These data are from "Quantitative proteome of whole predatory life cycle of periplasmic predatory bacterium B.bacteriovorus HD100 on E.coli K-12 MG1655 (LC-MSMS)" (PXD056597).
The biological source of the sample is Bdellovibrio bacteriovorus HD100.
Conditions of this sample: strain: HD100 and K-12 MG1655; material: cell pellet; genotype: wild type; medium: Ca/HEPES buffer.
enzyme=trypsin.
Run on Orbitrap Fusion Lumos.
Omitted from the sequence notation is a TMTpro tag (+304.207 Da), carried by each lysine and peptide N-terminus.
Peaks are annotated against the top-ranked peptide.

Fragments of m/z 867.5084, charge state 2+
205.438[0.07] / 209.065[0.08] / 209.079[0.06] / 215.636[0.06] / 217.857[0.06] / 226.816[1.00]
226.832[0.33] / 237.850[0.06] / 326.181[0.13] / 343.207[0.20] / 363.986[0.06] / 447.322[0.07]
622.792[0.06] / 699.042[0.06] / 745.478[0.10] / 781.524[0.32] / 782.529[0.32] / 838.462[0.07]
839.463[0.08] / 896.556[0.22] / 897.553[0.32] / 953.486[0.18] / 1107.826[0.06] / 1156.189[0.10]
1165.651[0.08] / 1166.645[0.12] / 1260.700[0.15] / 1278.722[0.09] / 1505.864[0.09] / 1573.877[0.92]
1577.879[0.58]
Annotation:
326.181 y(3)-NH3
343.207 y(3)
447.322 a(2)
781.524 y(7)
782.529 y(7) 13C
838.462 b(5)
896.556 y(8)
953.486 b(6)
1165.651 b(8)
1166.645 b(8) 13C
1260.700 b(9)-H2O
1278.722 b(9)
Proposed sequence: GLTFDDVLIIPAR (probable, 90%)
Mass error: -1.5 ppm
Explained intensity: 32%
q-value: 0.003
Order not shown by the fragments: G1-D5, V7-L8, P11-R13